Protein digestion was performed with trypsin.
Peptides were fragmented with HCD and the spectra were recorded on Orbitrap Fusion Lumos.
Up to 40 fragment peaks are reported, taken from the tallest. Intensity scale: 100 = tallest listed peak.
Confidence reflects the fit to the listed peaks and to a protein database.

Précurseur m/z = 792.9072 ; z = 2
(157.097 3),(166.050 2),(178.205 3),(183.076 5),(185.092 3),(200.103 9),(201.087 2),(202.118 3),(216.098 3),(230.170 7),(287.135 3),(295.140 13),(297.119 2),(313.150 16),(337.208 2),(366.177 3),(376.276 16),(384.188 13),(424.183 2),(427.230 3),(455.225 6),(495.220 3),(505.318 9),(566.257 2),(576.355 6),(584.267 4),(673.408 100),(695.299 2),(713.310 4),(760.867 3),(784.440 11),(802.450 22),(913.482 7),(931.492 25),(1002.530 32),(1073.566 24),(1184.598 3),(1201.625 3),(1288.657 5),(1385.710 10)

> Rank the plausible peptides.
AQPSQAAEEPAEK(tmt) - firm, 99%

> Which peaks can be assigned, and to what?
PS-28 internal 157.10 | b2-17 183.08 | PS internal 185.09 | b2 200.10 | AE internal 201.09 | SQ internal 216.10 | cleaved tag 230.17 | SQA internal 287.14 | QPS-18 internal 295.14 | QPS internal 313.15 | b4-18 366.18 | y1 376.28 | b4 384.19 | PSQAA internal 455.23 | b5-17 495.22 | y2 505.32 | b6-17 566.26 | y3 576.36 | PSQAAE internal 584.27 | y4 673.41 | y5-18 784.44 | y5 802.45 | y6-18 913.48 | y6 931.49 | y7 1002.53 | y8 1073.57 | y9-17 1184.60 | y9 1201.63 | y10 1288.66 | y11 1385.71

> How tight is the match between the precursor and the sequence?
We calculate m/z 792.9070, so the error is +0.3 ppm.